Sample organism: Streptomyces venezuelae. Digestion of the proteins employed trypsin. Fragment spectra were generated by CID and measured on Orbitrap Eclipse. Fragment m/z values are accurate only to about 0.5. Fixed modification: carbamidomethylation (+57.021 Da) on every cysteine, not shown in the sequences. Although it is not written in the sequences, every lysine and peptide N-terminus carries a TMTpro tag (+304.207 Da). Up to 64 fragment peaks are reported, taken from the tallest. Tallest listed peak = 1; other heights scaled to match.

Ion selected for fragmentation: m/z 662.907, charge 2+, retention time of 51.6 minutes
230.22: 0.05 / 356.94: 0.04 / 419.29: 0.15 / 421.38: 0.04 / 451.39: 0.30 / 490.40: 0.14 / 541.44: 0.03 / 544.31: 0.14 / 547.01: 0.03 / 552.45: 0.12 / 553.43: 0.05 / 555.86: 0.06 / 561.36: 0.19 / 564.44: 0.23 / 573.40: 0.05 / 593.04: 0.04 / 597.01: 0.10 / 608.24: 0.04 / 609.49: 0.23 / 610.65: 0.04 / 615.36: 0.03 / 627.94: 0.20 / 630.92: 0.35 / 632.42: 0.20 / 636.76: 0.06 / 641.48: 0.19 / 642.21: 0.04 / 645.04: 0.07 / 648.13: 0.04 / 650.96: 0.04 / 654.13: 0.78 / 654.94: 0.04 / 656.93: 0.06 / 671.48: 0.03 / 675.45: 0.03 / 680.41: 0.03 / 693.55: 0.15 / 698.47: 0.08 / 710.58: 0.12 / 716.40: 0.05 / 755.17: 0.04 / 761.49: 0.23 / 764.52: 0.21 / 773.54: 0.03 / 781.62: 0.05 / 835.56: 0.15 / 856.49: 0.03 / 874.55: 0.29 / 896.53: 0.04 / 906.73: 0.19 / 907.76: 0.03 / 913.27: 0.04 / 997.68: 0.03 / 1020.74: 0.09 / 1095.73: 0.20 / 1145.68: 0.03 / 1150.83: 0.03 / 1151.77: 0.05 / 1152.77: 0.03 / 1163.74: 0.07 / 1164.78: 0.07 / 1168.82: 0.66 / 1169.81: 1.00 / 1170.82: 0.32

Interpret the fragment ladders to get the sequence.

The precursor sits at m/z 662.907 with charge 2+, so the neutral mass is 1323.799 Da.

y ladder as read from the C-terminus, with water plus a proton (19.018) as the base:
y1 451.39: +432.37 = K(+304.21)
y2 564.44: +113.05 = L/I
y3 693.55: +129.11 = E
y4 764.52: +70.97 = A
y5 835.56: +71.04 = A
y6 906.73: +71.17 = A
Delta (MH+ - last y): 418.08 = N with the terminal +304.21

The b ladder begins at 1.007 (a proton) and is read from the N-terminus:
b1 419.29: +418.28 = N with the terminal +304.21
b2 490.40: +71.11 = A
b3 561.36: +70.96 = A
b4 632.42: +71.06 = A
b5 761.49: +129.07 = E
b6 874.55: +113.06 = L/I
Mass difference, last b ion to MH+ minus H2O: 432.25 = K(+304.21)

The spectrum is assigned to NAAAELK, calculated mass 1323.801 Da. The mass differences alone cannot distinguish L from I.

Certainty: 0.99
Ion assignments: 654.13 is parent-H2O²⁺; 451.39 is y1; 874.55 is b6; 761.49 is b5; 564.44 is y2; 764.52 is y4; 632.42 is b4; 561.36 is b3; 906.73 is y6; 835.56 is y5; 693.55 is y3; 419.29 is b1; 490.40 is b2; 544.31 is b3-NH3; 615.36 is b4-NH3; 675.45 is y3-H2O; 907.76 is y6 iso1; 856.49 is b6-H2O